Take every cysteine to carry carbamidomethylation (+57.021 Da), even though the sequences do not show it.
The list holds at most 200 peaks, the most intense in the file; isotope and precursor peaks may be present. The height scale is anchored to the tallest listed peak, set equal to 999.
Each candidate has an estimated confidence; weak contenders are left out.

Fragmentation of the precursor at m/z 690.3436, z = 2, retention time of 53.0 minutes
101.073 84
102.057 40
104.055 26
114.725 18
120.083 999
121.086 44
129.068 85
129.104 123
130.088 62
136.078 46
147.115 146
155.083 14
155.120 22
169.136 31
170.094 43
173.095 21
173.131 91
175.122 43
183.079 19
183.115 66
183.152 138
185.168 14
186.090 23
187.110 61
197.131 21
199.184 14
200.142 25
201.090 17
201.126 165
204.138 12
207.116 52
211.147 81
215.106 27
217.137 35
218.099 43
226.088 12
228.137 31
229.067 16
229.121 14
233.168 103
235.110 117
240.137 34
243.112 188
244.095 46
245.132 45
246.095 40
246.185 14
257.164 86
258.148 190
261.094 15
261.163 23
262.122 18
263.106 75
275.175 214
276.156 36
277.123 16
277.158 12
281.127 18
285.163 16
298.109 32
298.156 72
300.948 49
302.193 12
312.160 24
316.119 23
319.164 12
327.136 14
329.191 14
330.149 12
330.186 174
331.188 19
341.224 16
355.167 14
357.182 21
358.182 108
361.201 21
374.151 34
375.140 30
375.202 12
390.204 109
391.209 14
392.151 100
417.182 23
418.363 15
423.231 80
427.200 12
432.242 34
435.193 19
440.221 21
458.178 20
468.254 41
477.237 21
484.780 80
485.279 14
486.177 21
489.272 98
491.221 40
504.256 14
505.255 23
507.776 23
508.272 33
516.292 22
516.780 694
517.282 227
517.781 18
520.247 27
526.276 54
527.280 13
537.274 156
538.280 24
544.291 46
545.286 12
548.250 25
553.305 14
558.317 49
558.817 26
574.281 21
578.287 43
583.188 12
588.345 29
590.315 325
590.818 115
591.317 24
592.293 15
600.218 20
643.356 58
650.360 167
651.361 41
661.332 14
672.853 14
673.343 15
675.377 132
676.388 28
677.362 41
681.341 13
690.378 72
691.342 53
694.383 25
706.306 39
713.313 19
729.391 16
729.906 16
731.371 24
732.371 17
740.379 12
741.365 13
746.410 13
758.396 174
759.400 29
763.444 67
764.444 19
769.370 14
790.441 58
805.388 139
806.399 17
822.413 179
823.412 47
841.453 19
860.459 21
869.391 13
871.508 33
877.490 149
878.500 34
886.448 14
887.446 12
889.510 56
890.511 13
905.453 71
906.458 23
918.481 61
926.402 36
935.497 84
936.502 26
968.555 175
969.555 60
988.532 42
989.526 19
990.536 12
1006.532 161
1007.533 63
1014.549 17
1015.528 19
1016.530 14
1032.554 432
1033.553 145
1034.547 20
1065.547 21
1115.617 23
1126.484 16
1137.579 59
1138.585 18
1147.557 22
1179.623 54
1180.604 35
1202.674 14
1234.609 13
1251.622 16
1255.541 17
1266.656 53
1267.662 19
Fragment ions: y1 +K = 147.115, y2 +E = 276.156, y3 +F = 423.231, y4 +N = 537.274, y5 +L = 650.360, y6 +I = 763.444, y7 +N = 877.490, y8 +E = 1006.532, y9 +M = 1137.579, y10 +N = 1251.622, b2 +GA = 129.068, b3 +N = 243.112, b4 +M = 374.151, y1-H2O = 129.104, y1-NH3 = 130.088, y2-H2O = 258.148, y4-NH3 = 520.247, y6-NH3 = 746.410, y7-NH3 = 860.459, y8-H2O = 988.532, y10-NH3 = 1234.609, b3-NH3 = 226.088, b5-NH3 = 486.177, b6-NH3 = 600.218, a2 = 101.073, parent-H2O 2+ = 681.341, NIL internal = 341.224, ENI internal = 357.182, NME internal = 375.140, E immonium = 102.057, M immonium = 104.055, F immonium = 120.083, F immonium isotope = 121.086, y2 isotope = 277.158, y4 isotope = 538.280, y5 isotope = 651.361, y6 isotope = 764.444, y7 isotope = 878.500, y8 isotope = 1007.533, y9 isotope = 1138.585
Top candidate: GANMENILNFEK, high, 99%
Intensity explained: 29% | Bonds covered: 10 of 11 | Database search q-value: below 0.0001 | Order not fixed by the main ion series: G1-A2
Apparently also in the isolation window: ISFPIM(ox)SVVDQK [z=2] - b2 = 201.126, y2 = 275.175, y3 = 390.204, y4 = 489.272, y5 = 588.345, y6 = 675.377, y7 = 822.413, y8 = 935.497, y9 = 1032.554, y10 = 1179.623, y11 = 1266.656

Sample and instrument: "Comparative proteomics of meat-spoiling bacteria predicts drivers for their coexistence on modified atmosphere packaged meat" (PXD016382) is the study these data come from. Conditions of this sample: material: bacterial cells; medium: meat simulation medium; time: exponential growth phase. Proteins were subjected to digestion with trypsin. Instrument and fragmentation method: Q Exactive HF-X, HCD.